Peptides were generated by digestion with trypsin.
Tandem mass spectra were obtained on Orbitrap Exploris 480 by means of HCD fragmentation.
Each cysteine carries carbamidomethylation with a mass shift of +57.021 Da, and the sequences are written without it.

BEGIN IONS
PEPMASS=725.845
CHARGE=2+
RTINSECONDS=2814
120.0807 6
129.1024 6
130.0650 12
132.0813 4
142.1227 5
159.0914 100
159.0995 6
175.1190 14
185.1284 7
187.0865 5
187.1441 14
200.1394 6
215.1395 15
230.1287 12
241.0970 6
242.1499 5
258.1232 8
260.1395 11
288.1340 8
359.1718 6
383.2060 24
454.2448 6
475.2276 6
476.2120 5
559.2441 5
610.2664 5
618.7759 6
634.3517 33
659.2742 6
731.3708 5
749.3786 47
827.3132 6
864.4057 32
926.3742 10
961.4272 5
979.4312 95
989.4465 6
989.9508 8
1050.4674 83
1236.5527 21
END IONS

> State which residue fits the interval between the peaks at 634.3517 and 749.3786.
The gap is 115.0269, which matches aspartate (D), residue mass 115.0269.

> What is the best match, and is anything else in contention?
1) LTWAN(deam)DDGTSTIR (prob. 99%)

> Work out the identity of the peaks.
imm(W) at 159.0914; y9+ at 979.4312; y10+ at 1050.4674; y7+ at 749.3786; y6+ at 634.3517; y8+ at 864.4057; b3-H2O+ at 383.2060; y11+ at 1236.5527; b2+ at 215.1395; y1+ at 175.1190; a2+ at 187.1441; internal WA-CO at 230.1287; internal TW-CO at 260.1395; internal WA at 258.1232; internal TW at 288.1340; b4-H2O+ at 454.2448; internal TWA at 359.1718; y11++ at 618.7759; y9-H2O+ at 961.4272; y7-H2O+ at 731.3708; y11-NH3++ at 610.2664

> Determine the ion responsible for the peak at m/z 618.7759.
For m/z 618.7759, the assignment is y11++: the last 11 residues (WANDDGTSTIR), charge 2+.

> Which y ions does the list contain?
y1, y6, y7, y8, y9, y10 and y11.

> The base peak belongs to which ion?
The peak at m/z 159.0914 is imm(W): the immonium ion of tryptophan.

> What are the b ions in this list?
b2.